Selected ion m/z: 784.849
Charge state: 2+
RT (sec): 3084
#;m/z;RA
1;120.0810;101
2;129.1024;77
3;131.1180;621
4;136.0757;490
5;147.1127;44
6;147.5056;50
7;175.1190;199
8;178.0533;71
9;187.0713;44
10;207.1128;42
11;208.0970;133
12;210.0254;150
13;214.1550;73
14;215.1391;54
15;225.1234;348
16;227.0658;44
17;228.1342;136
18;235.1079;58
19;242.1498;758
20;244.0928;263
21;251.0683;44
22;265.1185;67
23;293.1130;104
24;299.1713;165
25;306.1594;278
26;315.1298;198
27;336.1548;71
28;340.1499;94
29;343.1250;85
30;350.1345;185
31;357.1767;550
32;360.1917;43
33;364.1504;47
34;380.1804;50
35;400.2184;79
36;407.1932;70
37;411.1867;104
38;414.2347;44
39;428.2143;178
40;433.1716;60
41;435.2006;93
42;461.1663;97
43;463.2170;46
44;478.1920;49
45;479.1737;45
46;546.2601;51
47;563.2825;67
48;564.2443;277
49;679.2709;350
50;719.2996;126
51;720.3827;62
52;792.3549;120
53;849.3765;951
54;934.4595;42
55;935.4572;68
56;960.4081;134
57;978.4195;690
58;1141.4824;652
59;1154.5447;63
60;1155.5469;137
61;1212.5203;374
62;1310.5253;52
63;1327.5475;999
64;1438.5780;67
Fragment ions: y1 175.12; y2 306.16; y3 435.20; y4 564.24; y5 679.27; y6 792.35; y7 849.38; y8 978.42; y9 1141.48; y10 1212.52; y11 1327.55; b2 242.15; b3 357.18; b4 428.21; y8-H2O 960.41; y11-NH3 1310.53; y12-NH3 1438.58; y12-H2O++ 719.30; b2-NH3 225.12; b3-NH3 340.15; b4-NH3 411.19; a2 214.16; a4 400.22; int. DA 187.07; int. AY-CO 207.11; int. AY 235.11; int. QD 244.09; int. YE-CO 265.12; int. YE 293.11; int. QDA 315.13; int. DAY 350.13; int. AYE 364.15; int. YEGI 463.22; int. QDAY 478.19; int. DAYE 479.17; immonium Y 136.08
Proposed peptides:
  LQDAYEGIDEEMR, probability 99%
Modifications: none
Calculated monoisotopic mass: 1567.6824 Da
Share of listed intensity explained: 77%
Cleavages seen: 11 of 12
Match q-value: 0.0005
Precursor neutral mass: 1567.683 Da
Cleavage: one end was not made by the enzyme

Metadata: Derived from Porites lobata. The sample: material: coral fragment; extract: host S9 post-mitochondrial protein fraction, tryptic digest. Cleaved with trypsin. Instrument: Q Exactive, HCD.